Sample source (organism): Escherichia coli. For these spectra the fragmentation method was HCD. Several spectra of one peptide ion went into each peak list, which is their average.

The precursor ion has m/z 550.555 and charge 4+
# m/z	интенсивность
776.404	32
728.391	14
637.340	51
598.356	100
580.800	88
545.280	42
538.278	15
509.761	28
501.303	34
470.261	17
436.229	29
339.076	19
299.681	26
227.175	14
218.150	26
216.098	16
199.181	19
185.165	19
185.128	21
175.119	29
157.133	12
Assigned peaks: 157.133 int. AL-CO, 185.128 int. AL, 199.181 int. LL-CO, 216.098 int. SQ, 227.175 int. LL, 299.681 y(6)^2, 501.303 y(5), 509.761 b(12)^2, 545.280 b(13)^2, 580.800 b(14)^2, 598.356 y(6), 637.340 b(15)^2, 728.391 b(17)-H2O^2
Call: GGSIGRGGAPAHAALLSQPPGSLK (0.90)
Calculated monoisotopic mass: 2198.1920 Da | Matched intensity: 71% | Bond coverage: 6 of 23 | From protein: Phosphoenolpyruvate carboxylase (ppc, P00864) | Organism: Escherichia coli | Order not shown by the fragments: G1-H12, L16-Q18, P20-K24